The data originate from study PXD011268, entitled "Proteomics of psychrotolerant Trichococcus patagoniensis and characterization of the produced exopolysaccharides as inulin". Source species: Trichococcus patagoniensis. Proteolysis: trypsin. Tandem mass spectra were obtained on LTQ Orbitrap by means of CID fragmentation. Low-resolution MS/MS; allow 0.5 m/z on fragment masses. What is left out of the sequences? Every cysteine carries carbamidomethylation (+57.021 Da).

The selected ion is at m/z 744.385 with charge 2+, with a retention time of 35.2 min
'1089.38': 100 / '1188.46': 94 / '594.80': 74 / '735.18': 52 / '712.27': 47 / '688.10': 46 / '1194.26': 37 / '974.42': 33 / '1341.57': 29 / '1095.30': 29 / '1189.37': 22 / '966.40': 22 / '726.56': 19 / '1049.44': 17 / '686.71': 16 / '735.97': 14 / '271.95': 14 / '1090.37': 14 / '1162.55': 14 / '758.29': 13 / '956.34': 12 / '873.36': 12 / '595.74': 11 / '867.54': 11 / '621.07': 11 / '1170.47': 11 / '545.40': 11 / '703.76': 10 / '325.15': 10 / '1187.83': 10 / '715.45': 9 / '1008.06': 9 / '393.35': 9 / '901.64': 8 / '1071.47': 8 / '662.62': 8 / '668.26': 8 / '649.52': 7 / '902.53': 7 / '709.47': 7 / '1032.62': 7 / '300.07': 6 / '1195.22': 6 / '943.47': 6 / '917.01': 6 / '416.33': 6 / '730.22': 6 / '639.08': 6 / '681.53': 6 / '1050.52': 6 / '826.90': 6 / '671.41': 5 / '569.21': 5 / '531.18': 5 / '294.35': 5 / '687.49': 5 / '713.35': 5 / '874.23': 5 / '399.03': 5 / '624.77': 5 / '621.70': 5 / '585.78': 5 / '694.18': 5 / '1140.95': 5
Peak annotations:
  271.95 a2+
  300.07 b2+
  399.03 b3+
  545.40 y9++
  585.78 y10-H2O++
  594.80 y10++
  688.10 y11++
  712.27 b6-H2O+
  713.35 b6-H2O+ isotope
  730.22 b6+
  735.18 precursor-H2O++
  758.29 y6+
  873.36 y7+
  874.23 y7+ isotope
  956.34 y8-H2O+
  966.40 b8+
  974.42 y8+
  1071.47 y9-H2O+
  1089.38 y9+
  1090.37 y9+ isotope
  1095.30 b9+
  1170.47 y10-H2O+
  1188.46 y10+
  1189.37 y10+ isotope
  1341.57 b11+
Best hit: LWVDTDHVEVFK
How sure: high
PTMs: none; Formula: C70H102N16O20; Bonds covered: 9 of 11; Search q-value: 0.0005; Species: Trichococcus patagoniensis; Neutral mass: 1486.755 Da